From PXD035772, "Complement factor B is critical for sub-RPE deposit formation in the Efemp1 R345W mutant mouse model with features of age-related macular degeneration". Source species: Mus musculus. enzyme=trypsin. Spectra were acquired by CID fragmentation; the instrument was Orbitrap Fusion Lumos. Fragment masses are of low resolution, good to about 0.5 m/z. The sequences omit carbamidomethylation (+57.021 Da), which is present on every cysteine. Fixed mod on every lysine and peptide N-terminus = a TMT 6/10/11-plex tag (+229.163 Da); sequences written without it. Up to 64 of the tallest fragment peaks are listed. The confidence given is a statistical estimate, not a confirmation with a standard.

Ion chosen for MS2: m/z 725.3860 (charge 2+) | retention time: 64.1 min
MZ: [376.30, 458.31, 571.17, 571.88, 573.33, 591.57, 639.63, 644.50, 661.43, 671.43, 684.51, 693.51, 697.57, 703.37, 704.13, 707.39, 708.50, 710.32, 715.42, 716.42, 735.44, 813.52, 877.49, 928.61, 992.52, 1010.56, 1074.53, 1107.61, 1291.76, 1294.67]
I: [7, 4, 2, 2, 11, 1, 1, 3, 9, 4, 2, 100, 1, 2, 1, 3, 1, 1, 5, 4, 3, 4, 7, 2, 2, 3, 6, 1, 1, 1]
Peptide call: IDDAAPM[+15.9949]DK 99%
PTMs: oxidation on M7
Theoretical neutral mass: 1448.7587 Da
Precursor error: -0.8 ppm
Share of listed intensity explained: 24%
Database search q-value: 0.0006
From protein: Alcohol dehydrogenase 6A (class V) (Adh6a, E9Q5Z6)
Protein positions: 161-169
Order not fixed by the main ion series: I1-D2, P6-D8
Peak labels: b3 (573.33), y1 (376.30), y6 (877.49), b8 (1074.53), b5 (715.42), b2 (458.31), b4 (644.50), y4 (735.44), y7 (992.52)